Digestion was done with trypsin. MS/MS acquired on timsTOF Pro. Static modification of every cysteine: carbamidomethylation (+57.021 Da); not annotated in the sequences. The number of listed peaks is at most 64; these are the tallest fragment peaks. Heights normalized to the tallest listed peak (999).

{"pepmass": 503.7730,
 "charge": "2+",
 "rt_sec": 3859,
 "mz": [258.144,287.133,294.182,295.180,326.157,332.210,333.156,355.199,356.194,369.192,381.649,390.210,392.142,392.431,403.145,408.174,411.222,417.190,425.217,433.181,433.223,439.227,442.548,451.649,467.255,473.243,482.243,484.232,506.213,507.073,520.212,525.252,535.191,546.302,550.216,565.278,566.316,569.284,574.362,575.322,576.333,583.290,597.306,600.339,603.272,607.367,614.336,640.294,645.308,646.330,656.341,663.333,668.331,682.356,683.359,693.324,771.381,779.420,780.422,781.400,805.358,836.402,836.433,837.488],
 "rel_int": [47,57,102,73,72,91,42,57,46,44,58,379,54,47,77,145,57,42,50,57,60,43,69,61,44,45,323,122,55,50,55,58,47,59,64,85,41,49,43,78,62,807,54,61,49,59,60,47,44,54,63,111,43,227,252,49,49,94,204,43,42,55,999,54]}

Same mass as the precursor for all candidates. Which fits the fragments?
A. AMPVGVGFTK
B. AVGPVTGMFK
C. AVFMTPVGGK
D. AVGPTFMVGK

The answer is B. Matching b and y ions: 0 for A, 8 for B, 1 for C and 4 for D.

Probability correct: 99%
Fragment ions:
| m/z | ion |
|---|---|
| 258.144 | int. VTG |
| 294.182 | y2 |
| 355.199 | int. GPVT |
| 390.210 | y7++ |
| 425.217 | y3 |
| 482.243 | y4 |
| 565.278 | y5-H2O |
| 583.290 | y5 |
| 682.356 | y6 |
| 779.420 | y7 |
| 836.433 | y8 |